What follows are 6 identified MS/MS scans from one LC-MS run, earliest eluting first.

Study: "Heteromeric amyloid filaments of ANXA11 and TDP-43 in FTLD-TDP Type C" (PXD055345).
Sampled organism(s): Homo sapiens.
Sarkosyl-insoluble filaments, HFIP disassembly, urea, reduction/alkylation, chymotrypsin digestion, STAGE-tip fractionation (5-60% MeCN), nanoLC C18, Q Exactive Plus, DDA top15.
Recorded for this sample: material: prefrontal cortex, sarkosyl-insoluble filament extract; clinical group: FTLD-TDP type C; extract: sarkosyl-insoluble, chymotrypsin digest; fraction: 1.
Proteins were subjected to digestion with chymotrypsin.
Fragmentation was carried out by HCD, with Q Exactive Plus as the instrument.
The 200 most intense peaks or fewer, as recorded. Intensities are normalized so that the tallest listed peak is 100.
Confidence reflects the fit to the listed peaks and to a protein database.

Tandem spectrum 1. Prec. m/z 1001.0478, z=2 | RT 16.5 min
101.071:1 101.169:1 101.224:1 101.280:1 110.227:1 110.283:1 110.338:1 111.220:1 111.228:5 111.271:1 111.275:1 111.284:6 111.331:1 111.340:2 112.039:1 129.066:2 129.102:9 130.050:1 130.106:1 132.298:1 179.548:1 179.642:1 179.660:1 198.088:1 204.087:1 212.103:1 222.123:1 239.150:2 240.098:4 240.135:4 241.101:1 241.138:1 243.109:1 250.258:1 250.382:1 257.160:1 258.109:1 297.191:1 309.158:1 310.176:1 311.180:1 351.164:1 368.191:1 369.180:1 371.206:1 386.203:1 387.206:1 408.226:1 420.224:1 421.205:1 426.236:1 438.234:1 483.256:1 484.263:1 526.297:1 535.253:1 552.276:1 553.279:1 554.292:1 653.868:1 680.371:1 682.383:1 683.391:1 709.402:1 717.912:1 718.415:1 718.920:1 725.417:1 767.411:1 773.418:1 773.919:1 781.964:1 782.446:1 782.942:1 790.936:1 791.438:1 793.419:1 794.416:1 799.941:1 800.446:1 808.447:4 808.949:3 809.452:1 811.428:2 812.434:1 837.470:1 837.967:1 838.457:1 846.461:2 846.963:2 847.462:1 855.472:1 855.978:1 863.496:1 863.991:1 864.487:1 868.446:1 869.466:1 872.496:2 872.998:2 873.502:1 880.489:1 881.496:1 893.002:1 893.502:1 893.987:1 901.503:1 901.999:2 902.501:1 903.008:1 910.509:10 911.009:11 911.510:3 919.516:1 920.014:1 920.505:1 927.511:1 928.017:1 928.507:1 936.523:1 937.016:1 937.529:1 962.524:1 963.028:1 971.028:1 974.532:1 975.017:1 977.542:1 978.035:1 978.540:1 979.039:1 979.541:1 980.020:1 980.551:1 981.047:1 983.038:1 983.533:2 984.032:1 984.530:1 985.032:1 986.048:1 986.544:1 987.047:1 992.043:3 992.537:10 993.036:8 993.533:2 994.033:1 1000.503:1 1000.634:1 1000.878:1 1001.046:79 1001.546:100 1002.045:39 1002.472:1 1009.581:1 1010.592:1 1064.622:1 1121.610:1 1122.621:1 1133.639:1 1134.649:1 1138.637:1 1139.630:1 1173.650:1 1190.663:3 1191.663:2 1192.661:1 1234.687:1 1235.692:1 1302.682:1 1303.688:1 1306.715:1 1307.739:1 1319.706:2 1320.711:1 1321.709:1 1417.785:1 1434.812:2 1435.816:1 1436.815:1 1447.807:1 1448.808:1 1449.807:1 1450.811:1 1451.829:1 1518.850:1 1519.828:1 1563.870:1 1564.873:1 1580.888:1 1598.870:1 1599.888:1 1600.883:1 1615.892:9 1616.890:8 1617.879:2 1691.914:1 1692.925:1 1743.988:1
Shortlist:
1) [Acetyl]-SQKPAKEGPRLSKNQKY (almost certain)
Share of listed intensity explained: 83%; Bonds covered: 15 of 16; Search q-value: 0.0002; Stretches of unproven order: P9-R10
Fragment assignments:
310.18,y2+
438.23,y3+
552.28,y4+
680.37,y5+
767.41,y6+
880.49,y7+
1133.64,y9+
1190.66,y10+
1319.71,y11+
1447.81,y12+
1518.85,y13+
1615.89,y14+
808.45,y14++
1743.99,y15+
872.50,y15++
936.52,y16++
130.05,b1+
258.11,b2+
386.20,b3+
483.26,b4+
554.29,b5+
682.38,b6+
811.43,b7+
868.45,b8+
1121.61,b10+
1234.69,b11+
1449.81,b13+
725.42,b13++
1563.87,b14+
1691.91,b15+
846.46,b15++
910.51,b16++
420.22,y3-H2O+
421.21,y3-NH3+
535.25,y4-NH3+
1302.68,y11-NH3+
1598.87,y14-NH3+
799.94,y14-NH3++
863.50,y15-H2O++
863.99,y15-NH3++
927.51,y16-H2O++
928.02,y16-NH3++
240.10,b2-H2O+
368.19,b3-H2O+
369.18,b3-NH3+
793.42,b7-H2O+
901.50,b16-H2O++
902.00,b16-NH3++
526.30,a5+
992.04,p-H2O++
992.54,p-NH3++
1001.05,p++
243.11,int NQ
257.16,int QK
297.19,int KPA
311.18,int GPR
371.21,int KNQ
426.24,int PAKE
101.07,immonium Q
241.10,b2-H2O+ iso1
387.21,b3+ iso1
484.26,b4+ iso1
553.28,y4+ iso1
683.39,b6+ iso1
794.42,b7-H2O+ iso1
800.45,y14-NH3++ iso1
808.95,y14++ iso1
809.45,y14++ iso2
812.43,b7+ iso1
846.96,b15++ iso1
847.46,b15++ iso2
864.49,y15-NH3++ iso1
873.00,y15++ iso1
873.50,y15++ iso2
881.50,y7+ iso1
902.50,b16-NH3++ iso1
903.01,b16-NH3++ iso2
911.01,b16++ iso1
911.51,b16++ iso2
937.02,y16++ iso1
993.04,p-NH3++ iso1
993.53,p-NH3++ iso2
994.03,p-NH3++ iso3
1001.55,p++ iso1
1002.05,p++ iso2
1122.62,b10+ iso1
1134.65,y9+ iso1
1191.66,y10+ iso1
1192.66,y10+ iso2
1235.69,b11+ iso1
1303.69,y11-NH3+ iso1
1320.71,y11+ iso1
1321.71,y11+ iso2
1448.81,y12+ iso1
1450.81,b13+ iso1
1564.87,b14+ iso1
1616.89,y14+ iso1
1692.93,b15+ iso1

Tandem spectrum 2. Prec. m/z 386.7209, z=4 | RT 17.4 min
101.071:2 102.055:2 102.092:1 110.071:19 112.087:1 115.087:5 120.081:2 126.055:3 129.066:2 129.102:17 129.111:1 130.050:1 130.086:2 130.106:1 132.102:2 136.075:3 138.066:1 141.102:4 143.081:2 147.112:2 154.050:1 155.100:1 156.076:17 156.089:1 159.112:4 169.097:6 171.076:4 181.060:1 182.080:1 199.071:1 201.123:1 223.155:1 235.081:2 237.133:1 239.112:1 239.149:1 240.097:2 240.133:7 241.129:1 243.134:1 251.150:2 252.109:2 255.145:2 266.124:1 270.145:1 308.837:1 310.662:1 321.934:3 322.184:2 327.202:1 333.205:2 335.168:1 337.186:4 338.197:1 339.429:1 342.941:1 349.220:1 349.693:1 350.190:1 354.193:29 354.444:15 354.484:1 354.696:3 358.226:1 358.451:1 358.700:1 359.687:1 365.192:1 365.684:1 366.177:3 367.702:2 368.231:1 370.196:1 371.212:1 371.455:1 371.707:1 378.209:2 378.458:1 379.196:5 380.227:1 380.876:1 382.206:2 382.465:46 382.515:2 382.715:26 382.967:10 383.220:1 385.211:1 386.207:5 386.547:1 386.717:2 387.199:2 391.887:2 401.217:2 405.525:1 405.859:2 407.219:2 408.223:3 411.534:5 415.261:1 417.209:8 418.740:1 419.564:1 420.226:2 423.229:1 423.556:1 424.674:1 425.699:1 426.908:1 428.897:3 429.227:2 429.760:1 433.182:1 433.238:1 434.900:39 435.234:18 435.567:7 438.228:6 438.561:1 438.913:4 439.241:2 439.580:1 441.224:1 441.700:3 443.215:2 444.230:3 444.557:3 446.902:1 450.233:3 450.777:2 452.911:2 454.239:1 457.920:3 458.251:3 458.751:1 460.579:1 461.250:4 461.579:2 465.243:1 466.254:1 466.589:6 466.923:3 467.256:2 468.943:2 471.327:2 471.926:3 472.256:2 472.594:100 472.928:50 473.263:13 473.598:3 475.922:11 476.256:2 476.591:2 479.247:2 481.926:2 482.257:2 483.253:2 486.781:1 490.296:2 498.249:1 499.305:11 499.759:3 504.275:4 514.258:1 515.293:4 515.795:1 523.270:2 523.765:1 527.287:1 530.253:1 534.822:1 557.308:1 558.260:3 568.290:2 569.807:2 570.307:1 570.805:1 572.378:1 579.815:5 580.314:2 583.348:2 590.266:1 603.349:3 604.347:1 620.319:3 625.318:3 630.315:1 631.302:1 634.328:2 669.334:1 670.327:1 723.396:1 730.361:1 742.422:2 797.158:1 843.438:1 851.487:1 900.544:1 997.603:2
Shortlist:
1) KTREGNVRVSREL (almost certain)
Share of listed intensity explained: 38%; Bonds covered: 10 of 12; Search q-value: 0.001; Stretches of unproven order: S10-E12
Fragment assignments:
132.10,y1+
504.28,y4+
603.35,y5+
380.23,y6++
429.76,y7++
486.78,y8++
579.82,y10++
438.91,y11+++
472.59,y12+++
354.70,y12++++
515.29,b4+
243.13,y2-H2O+
742.42,y6-NH3+
669.33,b6-NH3+
335.17,b6-NH3++
382.47,p-NH3++++
387.20,int TRE
102.06,immonium E
112.09,immonium R-NH3
382.72,p-NH3++++ iso1
382.97,p-NH3++++ iso2
383.22,p-NH3++++ iso3
472.93,y12+++ iso1
473.26,y12+++ iso2
473.60,y12+++ iso3
580.31,y10++ iso1
604.35,y5+ iso1

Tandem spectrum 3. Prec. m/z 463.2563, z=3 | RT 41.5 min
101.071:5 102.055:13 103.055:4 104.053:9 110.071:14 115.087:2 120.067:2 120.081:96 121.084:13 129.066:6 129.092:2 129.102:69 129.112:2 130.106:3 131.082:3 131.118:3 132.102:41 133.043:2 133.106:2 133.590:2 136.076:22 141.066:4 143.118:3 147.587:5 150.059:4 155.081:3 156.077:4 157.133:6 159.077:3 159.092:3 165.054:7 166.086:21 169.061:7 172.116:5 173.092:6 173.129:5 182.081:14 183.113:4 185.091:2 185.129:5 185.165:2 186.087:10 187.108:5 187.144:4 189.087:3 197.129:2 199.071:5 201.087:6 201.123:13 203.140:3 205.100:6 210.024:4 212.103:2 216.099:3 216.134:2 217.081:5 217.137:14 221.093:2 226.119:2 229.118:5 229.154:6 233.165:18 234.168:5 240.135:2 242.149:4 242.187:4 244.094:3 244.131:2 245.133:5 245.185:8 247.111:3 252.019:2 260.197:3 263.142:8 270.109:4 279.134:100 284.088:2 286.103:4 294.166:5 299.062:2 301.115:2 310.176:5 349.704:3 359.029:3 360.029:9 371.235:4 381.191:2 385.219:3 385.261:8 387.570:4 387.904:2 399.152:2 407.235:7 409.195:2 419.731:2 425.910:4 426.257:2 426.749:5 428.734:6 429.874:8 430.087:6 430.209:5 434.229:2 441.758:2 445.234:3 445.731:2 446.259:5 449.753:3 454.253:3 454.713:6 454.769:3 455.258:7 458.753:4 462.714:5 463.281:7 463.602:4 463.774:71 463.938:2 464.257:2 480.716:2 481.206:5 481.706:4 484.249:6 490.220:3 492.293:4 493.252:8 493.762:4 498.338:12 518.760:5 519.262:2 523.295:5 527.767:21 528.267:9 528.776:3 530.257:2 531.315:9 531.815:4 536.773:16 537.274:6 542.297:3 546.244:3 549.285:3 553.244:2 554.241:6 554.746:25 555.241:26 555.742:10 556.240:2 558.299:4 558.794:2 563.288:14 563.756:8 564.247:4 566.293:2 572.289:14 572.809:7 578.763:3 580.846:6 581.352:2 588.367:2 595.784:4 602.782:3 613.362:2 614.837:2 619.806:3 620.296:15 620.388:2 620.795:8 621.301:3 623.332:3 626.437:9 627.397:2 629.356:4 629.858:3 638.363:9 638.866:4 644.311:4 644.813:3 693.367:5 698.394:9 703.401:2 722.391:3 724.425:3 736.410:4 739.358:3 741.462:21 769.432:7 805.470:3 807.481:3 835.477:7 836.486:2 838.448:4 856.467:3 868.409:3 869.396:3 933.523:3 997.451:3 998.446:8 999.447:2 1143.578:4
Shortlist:
1) KRAVAGDASESALL (almost certain)
Share of listed intensity explained: 14%; Bonds covered: 7 of 13; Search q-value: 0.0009; Stretches of unproven order: K1-D7
Fragment assignments:
132.10,y1+
245.19,y2+
698.39,b7+
349.70,b7++
769.43,b8+
385.22,b8++
856.47,b9+
428.73,b9++
493.25,b10++
536.77,b11++
1143.58,b12+
572.29,b12++
838.45,b9-H2O+
419.73,b9-H2O++
484.25,b10-H2O++
527.77,b11-H2O++
563.29,b12-H2O++
102.06,immonium E
129.11,immonium R
133.11,y1+ iso1
528.27,b11-H2O++ iso1
537.27,b11++ iso1

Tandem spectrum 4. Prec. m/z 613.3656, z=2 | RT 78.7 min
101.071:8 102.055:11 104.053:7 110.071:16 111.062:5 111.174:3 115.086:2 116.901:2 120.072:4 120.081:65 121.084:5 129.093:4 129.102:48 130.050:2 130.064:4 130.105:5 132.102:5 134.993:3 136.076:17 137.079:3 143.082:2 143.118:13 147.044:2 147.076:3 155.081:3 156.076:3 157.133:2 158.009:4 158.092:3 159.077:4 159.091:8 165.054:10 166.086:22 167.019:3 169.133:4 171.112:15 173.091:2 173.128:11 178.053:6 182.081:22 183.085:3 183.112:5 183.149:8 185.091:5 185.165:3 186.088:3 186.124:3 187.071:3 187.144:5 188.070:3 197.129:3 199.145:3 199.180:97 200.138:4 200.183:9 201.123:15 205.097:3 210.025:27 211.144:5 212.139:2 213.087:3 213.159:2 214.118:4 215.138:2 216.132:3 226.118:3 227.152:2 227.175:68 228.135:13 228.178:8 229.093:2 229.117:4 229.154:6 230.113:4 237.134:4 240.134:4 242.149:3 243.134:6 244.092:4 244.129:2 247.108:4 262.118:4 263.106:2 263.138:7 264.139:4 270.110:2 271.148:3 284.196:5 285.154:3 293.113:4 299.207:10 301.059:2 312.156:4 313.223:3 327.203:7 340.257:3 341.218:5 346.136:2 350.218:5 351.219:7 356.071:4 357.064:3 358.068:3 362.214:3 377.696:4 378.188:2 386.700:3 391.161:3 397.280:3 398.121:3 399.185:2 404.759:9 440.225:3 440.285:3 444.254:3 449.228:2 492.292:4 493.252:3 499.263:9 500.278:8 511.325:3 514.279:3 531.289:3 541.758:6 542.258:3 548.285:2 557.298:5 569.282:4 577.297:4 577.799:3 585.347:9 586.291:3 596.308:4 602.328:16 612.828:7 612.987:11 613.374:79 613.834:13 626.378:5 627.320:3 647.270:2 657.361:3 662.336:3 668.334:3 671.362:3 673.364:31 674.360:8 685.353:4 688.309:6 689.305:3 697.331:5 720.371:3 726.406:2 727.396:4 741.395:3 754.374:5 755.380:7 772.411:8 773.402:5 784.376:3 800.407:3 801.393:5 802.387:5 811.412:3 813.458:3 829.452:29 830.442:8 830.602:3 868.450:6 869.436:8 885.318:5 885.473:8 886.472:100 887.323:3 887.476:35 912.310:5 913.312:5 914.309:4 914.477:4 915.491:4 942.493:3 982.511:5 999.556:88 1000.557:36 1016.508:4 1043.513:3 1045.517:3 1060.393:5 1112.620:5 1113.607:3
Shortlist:
1) LIIGGVAARDQL (almost certain)
Share of listed intensity explained: 40%; Bonds covered: 7 of 11; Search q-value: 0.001; Stretches of unproven order: G5-V6, R9-Q11
Fragment assignments:
132.10,y1+
531.29,y4+
602.33,y5+
673.36,y6+
829.45,y8+
886.47,y9+
999.56,y10+
500.28,y10++
227.18,b2+
340.26,b3+
397.28,b4+
242.15,y2-H2O+
243.13,y2-NH3+
199.18,a2+
115.09,int AA-CO
143.08,int AA
143.12,int IG-CO
171.11,int IG
214.12,int GGV
228.14,int IGG
244.09,int DQ
284.20,int IIG
285.15,int GGVA
327.20,int IGGV
341.22,int IIGG
101.07,immonium Q
200.18,a2+ iso1
228.18,b2+ iso1
887.48,y9+ iso1
1000.56,y10+ iso1

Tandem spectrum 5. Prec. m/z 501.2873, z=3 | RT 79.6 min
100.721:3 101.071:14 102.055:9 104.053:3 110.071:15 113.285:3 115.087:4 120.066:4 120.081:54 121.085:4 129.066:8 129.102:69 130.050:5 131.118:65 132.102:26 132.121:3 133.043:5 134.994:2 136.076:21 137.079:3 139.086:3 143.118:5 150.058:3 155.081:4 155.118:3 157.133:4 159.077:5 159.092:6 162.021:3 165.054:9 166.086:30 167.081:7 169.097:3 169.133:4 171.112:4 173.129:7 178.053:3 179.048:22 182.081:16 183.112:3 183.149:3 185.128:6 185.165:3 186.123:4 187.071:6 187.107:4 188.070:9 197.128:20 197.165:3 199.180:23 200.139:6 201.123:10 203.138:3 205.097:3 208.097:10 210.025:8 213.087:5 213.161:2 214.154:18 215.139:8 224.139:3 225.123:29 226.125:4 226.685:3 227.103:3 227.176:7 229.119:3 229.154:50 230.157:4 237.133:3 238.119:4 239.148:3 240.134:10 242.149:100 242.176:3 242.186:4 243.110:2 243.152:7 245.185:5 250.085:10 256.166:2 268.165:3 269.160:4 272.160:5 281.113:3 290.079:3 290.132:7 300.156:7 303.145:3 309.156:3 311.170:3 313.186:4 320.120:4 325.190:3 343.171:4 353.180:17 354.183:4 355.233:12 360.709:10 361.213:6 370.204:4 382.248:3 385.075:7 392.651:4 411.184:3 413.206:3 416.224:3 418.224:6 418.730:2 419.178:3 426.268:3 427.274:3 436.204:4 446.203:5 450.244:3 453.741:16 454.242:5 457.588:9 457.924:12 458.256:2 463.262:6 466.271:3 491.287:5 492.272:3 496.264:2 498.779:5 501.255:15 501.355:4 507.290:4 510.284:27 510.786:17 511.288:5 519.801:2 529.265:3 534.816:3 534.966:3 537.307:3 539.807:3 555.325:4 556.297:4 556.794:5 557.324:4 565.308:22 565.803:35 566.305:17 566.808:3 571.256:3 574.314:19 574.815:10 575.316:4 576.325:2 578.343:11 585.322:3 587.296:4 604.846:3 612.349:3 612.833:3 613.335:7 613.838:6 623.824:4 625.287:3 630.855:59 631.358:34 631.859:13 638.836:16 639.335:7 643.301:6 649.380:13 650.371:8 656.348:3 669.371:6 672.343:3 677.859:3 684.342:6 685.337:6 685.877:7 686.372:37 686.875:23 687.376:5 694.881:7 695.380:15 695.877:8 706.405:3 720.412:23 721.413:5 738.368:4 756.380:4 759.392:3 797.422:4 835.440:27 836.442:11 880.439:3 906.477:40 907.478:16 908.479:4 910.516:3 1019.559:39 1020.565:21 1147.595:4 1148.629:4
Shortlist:
1) LQLQLADAAKRGAF (almost certain)
Share of listed intensity explained: 49%; Bonds covered: 11 of 13; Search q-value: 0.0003; Stretches of unproven order: R11-A13
Fragment assignments:
166.09,y1+
450.24,y4+
578.34,y5+
649.38,y6+
325.19,y6++
720.41,y7+
360.71,y7++
835.44,y8+
418.22,y8++
906.48,y9+
453.74,y9++
1019.56,y10+
510.28,y10++
574.31,y11++
630.86,y12++
694.88,y13++
242.15,b2+
355.23,b3+
565.31,y11-H2O++
565.80,y11-NH3++
685.88,y13-H2O++
686.37,y13-NH3++
224.14,b2-H2O+
225.12,b2-NH3+
214.15,a2+
129.07,int GA
157.13,int LA-CO
159.08,int AD-CO
185.13,int LA
187.07,int AD
200.14,int AK
300.16,int LAD
313.19,int QLA
426.27,int LQLA
427.27,int AAKR
101.07,immonium Q
120.08,immonium F
121.09,immonium F iso1
226.13,b2-NH3+ iso1
361.21,y7++ iso1
454.24,y9++ iso1
510.79,y10++ iso1
511.29,y10++ iso2
566.31,y11-NH3++ iso1
566.81,y11-NH3++ iso2
574.82,y11++ iso1
575.32,y11++ iso2
631.36,y12++ iso1
631.86,y12++ iso2
686.88,y13-NH3++ iso1
687.38,y13-NH3++ iso2
721.41,y7+ iso1
836.44,y8+ iso1
907.48,y9+ iso1
908.48,y9+ iso2
1020.57,y10+ iso1

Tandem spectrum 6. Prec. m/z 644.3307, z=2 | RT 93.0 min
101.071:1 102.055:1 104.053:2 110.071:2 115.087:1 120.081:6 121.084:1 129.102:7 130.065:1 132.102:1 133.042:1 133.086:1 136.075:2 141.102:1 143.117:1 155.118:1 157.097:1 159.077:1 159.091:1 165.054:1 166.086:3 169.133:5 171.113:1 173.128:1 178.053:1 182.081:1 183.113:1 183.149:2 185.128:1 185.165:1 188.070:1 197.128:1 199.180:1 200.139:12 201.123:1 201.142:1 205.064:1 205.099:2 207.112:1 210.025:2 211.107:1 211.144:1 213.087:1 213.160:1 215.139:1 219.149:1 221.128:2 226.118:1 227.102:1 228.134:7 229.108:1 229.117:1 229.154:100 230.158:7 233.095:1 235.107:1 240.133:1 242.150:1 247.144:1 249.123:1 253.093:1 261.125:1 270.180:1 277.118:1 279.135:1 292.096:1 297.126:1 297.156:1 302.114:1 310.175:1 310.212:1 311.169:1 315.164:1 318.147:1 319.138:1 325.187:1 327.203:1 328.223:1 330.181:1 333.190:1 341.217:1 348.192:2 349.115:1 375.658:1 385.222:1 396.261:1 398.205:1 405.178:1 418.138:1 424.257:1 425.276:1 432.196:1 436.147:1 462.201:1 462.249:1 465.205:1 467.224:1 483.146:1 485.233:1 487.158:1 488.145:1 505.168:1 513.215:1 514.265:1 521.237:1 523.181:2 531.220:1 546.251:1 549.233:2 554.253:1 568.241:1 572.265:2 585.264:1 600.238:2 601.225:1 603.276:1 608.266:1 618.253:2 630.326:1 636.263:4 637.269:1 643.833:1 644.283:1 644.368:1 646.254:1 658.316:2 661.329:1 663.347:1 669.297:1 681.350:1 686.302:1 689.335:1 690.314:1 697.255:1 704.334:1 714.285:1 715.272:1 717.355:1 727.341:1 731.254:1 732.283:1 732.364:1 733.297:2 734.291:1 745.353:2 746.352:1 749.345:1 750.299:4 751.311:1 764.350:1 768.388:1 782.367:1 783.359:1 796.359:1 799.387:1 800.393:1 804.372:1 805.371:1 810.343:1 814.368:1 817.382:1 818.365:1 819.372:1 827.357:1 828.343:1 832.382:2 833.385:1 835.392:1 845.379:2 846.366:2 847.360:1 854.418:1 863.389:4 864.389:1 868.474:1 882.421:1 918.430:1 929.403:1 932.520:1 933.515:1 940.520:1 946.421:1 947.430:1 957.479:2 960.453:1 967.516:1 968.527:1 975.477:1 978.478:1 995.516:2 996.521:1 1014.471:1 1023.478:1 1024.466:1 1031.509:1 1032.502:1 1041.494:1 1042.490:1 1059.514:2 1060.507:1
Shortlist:
1) NISSGSGM[Oxidation]LPVPL (almost certain)
Share of listed intensity explained: 55%; Bonds covered: 9 of 12; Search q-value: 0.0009; Stretches of unproven order: N1-I2, S4-S6
Fragment assignments:
132.10,y1+
229.15,y2+
328.22,y3+
425.28,y4+
228.13,b2+
315.16,b3+
546.25,b6+
603.28,b7+
750.30,b8+
863.39,b9+
960.45,b10+
1059.51,b11+
211.14,y2-H2O+
310.21,y3-H2O+
211.11,b2-NH3+
297.16,b3-H2O+
585.26,b7-H2O+
799.39,b9-CH4SO+
845.38,b9-H2O+
846.37,b9-NH3+
995.52,b11-CH4SO+
1041.49,b11-H2O+
1042.49,b11-NH3+
200.14,a2+
835.39,a9+
169.13,int PV-CO
173.13,int IS-CO
183.11,int IS-H2O
197.13,int PV
201.12,int IS
205.06,int GM[Oxidation]
261.13,int M[Oxidation]L
292.10,int SGM[Oxidation]
318.15,int GM[Oxidation]L
349.12,int GSGM[Oxidation]
405.18,int SGM[Oxidation]L
104.05,immonium M
201.14,a2+ iso1
230.16,y2+ iso1
800.39,b9-CH4SO+ iso1
864.39,b9+ iso1
996.52,b11-CH4SO+ iso1